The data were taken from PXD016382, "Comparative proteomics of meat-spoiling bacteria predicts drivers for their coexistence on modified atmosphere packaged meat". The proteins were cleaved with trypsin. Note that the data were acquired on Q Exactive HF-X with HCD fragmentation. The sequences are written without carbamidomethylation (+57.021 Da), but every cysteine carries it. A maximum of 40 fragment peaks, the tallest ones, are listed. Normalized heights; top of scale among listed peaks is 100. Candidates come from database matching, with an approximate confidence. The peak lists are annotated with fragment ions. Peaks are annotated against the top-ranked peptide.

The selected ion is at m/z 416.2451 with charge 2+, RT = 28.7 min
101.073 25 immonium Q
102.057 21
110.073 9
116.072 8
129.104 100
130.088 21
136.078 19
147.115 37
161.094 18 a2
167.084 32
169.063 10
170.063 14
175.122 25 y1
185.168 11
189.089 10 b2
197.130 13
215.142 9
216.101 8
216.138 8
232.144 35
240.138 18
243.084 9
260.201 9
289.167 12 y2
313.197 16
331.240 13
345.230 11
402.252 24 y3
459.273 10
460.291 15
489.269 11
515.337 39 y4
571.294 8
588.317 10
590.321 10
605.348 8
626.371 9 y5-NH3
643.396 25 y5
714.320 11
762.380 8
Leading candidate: TSQLINR (prob. 99%)
Calculated mass: 830.4610 Da | Mass error: +17.6 ppm | Matched intensity: 26% | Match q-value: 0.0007 | Stretches of unproven order: T1-S2